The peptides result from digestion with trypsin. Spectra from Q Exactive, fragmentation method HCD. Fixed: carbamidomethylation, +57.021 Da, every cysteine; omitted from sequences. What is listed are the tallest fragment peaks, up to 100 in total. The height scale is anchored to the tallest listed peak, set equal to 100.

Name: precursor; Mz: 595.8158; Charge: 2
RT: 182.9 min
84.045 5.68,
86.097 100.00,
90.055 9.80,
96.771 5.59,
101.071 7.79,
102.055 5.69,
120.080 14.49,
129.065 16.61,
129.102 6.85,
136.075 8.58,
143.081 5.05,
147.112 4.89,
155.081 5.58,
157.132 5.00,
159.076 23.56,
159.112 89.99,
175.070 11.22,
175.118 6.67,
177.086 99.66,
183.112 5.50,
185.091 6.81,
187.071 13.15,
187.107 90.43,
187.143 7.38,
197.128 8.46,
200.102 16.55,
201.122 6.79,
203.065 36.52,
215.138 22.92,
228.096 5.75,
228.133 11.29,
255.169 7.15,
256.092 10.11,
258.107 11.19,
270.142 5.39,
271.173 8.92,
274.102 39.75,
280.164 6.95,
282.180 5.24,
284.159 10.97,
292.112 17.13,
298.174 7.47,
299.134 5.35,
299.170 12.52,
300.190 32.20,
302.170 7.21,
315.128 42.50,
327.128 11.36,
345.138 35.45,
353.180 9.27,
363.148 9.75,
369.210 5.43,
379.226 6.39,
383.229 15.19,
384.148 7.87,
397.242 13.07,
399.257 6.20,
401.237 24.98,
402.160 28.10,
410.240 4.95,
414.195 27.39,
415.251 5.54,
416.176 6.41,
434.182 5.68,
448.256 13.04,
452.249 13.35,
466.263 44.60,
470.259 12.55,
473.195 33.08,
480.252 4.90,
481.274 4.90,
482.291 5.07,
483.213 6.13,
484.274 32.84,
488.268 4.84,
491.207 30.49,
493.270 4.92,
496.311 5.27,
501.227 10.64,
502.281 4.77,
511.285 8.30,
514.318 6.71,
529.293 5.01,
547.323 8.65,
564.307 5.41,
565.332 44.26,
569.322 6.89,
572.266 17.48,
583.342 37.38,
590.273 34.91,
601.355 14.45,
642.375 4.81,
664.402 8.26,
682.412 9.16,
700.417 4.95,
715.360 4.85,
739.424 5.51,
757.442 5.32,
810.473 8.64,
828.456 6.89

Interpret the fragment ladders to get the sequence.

Precursor record: m/z 595.8158 | charge 2+ | neutral mass 1189.617 Da.

Reading the y ions from the C-terminus, with water plus a proton (19.018) as the start:
y1 90.055: +71.037 = A
y2 177.086: +87.031 = S
y3 292.112: +115.026 = D
y4 363.148: +71.036 = A
y5 434.182: +71.034 = A
y6 491.207: +57.025 = G
y7 590.273: +99.066 = V
From: last y ion; to: whole peptide (MH+); difference: 600.35 = an open gap

b ladder, starting at 1.007 for a proton, read from the N-terminus:
b2 187.107: +186.100 = a gap that may be S + V (this step gives no order)
b3 300.190: +113.083 = L/I
b4 401.237: +101.047 = T
b5 502.281: +101.044 = T
b6 601.355: +99.074 = V
b7 700.417: +99.062 = V
b8 757.442: +57.025 = G

These steps get as far as <186.100>LTTVVGAADSA, leaving the gaps open. Leu and Ile weigh the same, so both are written L.

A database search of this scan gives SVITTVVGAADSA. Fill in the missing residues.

186.100 Da is SV, whose residues add up to 186.100.
The peptide's calculated mass is 1189.619 Da.

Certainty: very high
Assigned peaks: 86.097 -> immonium L/I | 90.055 -> y1+ | 101.071 -> internal-GA-CO | 129.065 -> internal-GA | 143.081 -> internal-AA | 159.076 -> y2-H2O+ | 159.112 -> a2+ | 175.070 -> internal-DS-CO | 177.086 -> y2+ | 183.112 -> internal-TV-H2O | 187.071 -> internal-AD | 187.107 -> b2+ | 187.143 -> internal-IT-CO | 197.128 -> internal-IT-H2O | 200.102 -> internal-GAA | 201.122 -> internal-TV | 203.065 -> internal-DS | 215.138 -> internal-IT | 228.133 -> internal-VGA | 258.107 -> internal-AAD | 274.102 -> y3-H2O+ | 282.180 -> b3-H2O+ | 284.159 -> internal-TTV-H2O | 292.112 -> y3+ | 299.170 -> internal-VGAA | 300.190 -> b3+ | 302.170 -> internal-TTV | 315.128 -> internal-GAAD | 345.138 -> y4-H2O+ | 363.148 -> y4+ | 383.229 -> b4-H2O+ | 401.237 -> b4+ | 415.251 -> internal-VITT | 416.176 -> y5-H2O+ | 434.182 -> y5+ | 473.195 -> y6-H2O+ | 484.274 -> b5-H2O+ | 491.207 -> y6+ | 502.281 -> b5+ | 572.266 -> y7-H2O+ | 583.342 -> b6-H2O+ | 590.273 -> y7+ | 601.355 -> b6+ | 682.412 -> b7-H2O+ | 700.417 -> b7+ | 739.424 -> b8-H2O+ | 757.442 -> b8+ | 810.473 -> b9-H2O+